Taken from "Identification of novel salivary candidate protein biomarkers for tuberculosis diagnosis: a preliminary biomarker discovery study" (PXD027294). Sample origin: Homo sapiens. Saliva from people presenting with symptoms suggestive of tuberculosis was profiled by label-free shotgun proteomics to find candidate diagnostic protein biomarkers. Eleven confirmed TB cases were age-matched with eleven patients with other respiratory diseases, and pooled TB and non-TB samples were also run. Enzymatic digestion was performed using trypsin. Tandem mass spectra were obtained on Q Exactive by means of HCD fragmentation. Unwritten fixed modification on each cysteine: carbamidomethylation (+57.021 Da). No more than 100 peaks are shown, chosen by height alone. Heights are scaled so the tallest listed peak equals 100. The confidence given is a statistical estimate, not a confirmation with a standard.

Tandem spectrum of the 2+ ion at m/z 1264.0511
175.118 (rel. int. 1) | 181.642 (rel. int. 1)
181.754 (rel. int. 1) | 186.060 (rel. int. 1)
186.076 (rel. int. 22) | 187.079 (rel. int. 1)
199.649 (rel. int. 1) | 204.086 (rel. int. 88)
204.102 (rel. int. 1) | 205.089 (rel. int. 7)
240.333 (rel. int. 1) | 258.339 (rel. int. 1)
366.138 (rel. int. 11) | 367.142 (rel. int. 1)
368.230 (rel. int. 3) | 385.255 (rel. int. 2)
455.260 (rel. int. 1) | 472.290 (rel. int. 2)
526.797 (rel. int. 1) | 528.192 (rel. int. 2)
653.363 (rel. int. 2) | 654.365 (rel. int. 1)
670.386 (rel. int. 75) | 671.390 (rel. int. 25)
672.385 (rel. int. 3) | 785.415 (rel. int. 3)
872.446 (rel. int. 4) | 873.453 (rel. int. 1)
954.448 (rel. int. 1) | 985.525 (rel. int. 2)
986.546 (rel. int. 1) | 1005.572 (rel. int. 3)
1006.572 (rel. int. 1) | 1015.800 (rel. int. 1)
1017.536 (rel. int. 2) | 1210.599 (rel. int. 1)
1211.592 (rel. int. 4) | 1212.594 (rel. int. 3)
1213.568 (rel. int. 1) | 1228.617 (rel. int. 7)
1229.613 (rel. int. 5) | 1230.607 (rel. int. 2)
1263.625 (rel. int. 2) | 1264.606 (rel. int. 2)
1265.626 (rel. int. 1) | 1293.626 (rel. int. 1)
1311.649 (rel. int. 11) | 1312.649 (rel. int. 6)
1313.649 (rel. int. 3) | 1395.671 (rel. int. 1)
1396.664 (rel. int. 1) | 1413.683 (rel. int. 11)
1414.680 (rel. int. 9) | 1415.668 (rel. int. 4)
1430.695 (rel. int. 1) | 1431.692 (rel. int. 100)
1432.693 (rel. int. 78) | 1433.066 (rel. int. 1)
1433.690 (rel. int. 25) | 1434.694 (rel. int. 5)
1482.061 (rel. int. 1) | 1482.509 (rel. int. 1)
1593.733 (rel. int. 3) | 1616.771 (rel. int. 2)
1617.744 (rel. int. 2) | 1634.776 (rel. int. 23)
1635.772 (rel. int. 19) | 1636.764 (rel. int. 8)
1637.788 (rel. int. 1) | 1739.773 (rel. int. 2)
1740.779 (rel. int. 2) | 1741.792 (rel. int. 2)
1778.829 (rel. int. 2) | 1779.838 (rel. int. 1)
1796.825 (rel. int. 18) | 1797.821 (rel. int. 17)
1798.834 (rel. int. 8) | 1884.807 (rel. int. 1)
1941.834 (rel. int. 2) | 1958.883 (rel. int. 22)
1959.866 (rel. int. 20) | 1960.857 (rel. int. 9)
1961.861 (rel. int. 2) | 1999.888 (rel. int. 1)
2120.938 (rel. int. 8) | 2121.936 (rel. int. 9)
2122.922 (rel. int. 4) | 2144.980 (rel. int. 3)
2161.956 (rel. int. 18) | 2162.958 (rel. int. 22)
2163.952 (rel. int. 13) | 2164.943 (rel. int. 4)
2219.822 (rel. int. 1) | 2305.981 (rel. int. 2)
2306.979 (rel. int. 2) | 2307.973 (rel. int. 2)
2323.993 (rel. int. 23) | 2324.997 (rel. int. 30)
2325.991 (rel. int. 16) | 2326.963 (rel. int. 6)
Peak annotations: 175.118 [y1] | 385.255 [y3] | 472.290 [y4] | 670.386 [y6] | 785.415 [y7] | 872.446 [y8] | 985.525 [y9] | 368.230 [y3-NH3] | 455.260 [y4-NH3] | 653.363 [y6-NH3] | 186.076 [HexNAc-H2O oxonium] | 204.086 [HexNAc oxonium] | 366.138 [HexHexNAc oxonium] | 528.192 [Hex2HexNAc oxonium] | 1228.617 [Y0] | 1431.692 [Y1] | 1634.776 [Y2] | 1796.825 [Y3] | 1958.883 [Y4] | 2120.938 [Y5] | 187.079 [HexNAc-H2O oxonium M+1] | 205.089 [HexNAc oxonium M+1] | 367.142 [HexHexNAc oxonium M+1] | 654.365 [y6-NH3 M+1] | 671.390 [y6 M+1] | 873.453 [y8 M+1] | 1229.613 [Y0 M+1] | 1230.607 [Y0 M+2] | 1432.693 [Y1 M+1] | 1433.690 [Y1 M+2] | 1434.694 [Y1 M+3] | 1635.772 [Y2 M+1] | 1636.764 [Y2 M+2] | 1797.821 [Y3 M+1] | 1798.834 [Y3 M+2] | 2121.936 [Y5 M+1] | 2122.922 [Y5 M+2]
Proposed peptide: EN[+1298.4760]ISDPTSPLR (90%)
Modified residues: an N-glycan of composition HexNAc4Hex3 on N2
Molecular formula: C101H167N19O55
Monoisotopic mass: 2526.0855 Da
Precursor error: +0.9 ppm
Matched intensity: 68%
Bonds covered: 7 of 10
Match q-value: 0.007
Source protein: Immunoglobulin J chain (JCHAIN, P01591)
Measured neutral mass: 2526.088 Da
Order taken from the database: E1-N2, P6-T7, P9-L10